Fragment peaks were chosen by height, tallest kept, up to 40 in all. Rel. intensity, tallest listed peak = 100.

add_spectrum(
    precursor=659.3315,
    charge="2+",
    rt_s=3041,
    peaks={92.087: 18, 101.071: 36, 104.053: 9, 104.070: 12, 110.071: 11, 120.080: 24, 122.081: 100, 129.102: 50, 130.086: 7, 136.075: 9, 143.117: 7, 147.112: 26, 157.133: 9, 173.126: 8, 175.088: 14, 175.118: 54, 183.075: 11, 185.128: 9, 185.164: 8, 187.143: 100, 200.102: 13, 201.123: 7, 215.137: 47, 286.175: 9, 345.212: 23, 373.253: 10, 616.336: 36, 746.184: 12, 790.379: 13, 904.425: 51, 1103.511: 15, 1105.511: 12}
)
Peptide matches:
  TLAQNC(pam)GADVVR (confidence 90%)
Formula: C53H92N18O19S; Calculated monoisotopic mass: 1316.6507 Da; Mass error: -1.7 ppm; Explained intensity: 52%; Bonds covered: 7 of 11; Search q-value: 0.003
Peaks accounted for:
101.071: imm. Q
157.133: internal LA-CO
175.118: y1+
185.128: internal LA
187.143: a2+
200.102: internal AQ
215.137: b2+
286.175: b3+
373.253: y3+
616.336: y6+
790.379: y7+
904.425: y8+
1103.511: y10+

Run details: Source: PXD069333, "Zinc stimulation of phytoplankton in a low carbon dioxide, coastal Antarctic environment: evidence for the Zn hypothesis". The proteins had been digested by trypsin. Acquired on Orbitrap Fusion.